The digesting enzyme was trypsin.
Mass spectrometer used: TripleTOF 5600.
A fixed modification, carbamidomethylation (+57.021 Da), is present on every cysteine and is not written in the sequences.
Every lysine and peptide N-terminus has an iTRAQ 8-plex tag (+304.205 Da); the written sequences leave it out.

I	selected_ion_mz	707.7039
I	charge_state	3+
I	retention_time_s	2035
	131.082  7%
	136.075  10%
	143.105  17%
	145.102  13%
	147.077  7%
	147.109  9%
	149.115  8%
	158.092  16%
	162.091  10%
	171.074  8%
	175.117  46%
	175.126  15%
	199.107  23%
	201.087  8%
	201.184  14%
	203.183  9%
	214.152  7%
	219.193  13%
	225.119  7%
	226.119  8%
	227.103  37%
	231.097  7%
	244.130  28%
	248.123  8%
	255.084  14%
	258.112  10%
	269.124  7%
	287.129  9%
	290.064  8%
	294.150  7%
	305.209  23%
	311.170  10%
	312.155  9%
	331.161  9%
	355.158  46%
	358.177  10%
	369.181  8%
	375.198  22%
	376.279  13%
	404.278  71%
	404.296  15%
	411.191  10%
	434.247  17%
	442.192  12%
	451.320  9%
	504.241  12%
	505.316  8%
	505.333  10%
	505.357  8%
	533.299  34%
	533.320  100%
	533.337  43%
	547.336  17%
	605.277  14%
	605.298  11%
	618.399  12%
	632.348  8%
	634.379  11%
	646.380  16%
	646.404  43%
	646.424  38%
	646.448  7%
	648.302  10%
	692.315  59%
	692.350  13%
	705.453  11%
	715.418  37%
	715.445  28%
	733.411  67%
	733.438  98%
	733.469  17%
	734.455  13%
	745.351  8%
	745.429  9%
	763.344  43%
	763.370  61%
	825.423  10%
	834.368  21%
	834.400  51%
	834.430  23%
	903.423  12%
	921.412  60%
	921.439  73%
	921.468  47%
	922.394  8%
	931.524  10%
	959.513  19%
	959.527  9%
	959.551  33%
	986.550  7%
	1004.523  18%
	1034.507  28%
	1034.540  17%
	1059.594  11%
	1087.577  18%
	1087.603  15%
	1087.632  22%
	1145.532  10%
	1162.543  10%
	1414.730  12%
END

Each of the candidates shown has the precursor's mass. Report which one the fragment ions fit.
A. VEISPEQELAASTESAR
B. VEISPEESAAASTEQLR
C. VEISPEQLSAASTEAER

Answer: C (VEISPEQLSAASTEAER).

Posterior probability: 99%
Peak identities: y1 175.117, y3 375.198, y4 504.241, y5 605.298, y6 692.315, y7 763.370, y8 834.400, y9 921.439, y10 1034.507, b1 404.278, b2 533.320, b3 646.404, b4 733.438, b6 959.527, b7 1087.603, y1-17 158.092, y3-17 358.177, y7-18 745.351, y9-18 903.423, y11-17 1145.532, b4-18 715.418, a1 376.279, a2 505.333, a7 1059.594, int(AAST) 331.161, int(PEQ) 355.158, int(SPEQ) 442.192, tag ion 305.209